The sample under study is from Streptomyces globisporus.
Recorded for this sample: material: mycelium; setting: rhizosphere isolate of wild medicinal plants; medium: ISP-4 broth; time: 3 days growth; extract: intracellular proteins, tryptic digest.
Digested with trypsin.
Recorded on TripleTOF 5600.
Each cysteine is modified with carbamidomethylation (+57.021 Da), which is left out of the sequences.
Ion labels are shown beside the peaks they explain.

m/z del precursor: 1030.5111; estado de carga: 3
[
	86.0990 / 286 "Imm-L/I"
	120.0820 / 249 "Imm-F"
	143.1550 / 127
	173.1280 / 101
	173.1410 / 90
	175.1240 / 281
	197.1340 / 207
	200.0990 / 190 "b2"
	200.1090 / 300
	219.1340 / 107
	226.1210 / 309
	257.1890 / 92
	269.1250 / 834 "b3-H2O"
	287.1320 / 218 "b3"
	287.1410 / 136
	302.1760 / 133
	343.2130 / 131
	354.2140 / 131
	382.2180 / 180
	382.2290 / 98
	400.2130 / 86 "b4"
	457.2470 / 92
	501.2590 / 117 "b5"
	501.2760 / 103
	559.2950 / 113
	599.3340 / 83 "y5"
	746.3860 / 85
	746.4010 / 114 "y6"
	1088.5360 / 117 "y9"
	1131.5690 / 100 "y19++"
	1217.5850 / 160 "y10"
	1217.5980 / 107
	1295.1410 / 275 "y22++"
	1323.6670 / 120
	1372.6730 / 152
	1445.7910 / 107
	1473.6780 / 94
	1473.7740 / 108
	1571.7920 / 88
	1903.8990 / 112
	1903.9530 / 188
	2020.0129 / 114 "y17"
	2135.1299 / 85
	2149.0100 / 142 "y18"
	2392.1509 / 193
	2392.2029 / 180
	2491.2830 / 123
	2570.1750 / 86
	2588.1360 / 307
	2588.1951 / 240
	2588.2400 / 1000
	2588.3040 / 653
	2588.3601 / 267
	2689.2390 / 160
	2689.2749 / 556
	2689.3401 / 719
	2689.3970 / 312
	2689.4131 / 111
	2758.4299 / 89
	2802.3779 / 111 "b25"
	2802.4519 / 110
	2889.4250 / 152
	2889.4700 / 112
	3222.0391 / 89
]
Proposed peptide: [Carbamyl]-GVSITPVMIEDVLRGFDEVNEFHSSIR (35%)
Neutral mass: 3088.511 Da